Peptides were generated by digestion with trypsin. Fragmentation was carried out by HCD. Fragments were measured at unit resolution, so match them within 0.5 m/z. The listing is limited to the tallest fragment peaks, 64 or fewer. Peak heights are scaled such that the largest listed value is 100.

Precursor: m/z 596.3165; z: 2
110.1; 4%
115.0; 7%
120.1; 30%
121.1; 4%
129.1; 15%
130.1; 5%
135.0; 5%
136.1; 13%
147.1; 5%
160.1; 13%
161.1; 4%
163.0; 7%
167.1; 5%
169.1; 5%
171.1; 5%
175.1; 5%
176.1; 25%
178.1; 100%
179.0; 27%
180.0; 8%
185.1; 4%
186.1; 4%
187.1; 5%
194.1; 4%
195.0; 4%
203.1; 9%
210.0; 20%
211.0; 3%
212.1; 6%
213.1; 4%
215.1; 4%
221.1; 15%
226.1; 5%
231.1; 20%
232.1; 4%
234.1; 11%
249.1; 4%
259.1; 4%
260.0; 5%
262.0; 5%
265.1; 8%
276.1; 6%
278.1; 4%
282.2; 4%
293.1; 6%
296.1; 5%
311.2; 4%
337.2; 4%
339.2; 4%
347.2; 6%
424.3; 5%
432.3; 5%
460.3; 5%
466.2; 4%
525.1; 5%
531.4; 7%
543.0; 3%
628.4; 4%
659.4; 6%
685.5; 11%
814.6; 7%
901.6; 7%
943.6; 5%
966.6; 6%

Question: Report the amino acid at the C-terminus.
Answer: The residue is lysine (K).

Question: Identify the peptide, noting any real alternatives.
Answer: FTEEGPALISK (prob. 99%)

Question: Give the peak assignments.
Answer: 147.1 -> y1 | 234.1 -> y2 | 347.2 -> y3 | 460.3 -> y4 | 531.4 -> y5 | 628.4 -> y6 | 685.5 -> y7 | 943.6 -> y9 | 249.1 -> b2 | 129.1 -> y1-H2O | 231.1 -> b2-H2O | 221.1 -> a2

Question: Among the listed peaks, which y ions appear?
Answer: y1, y2, y3, y4, y5, y6, y7 and y9.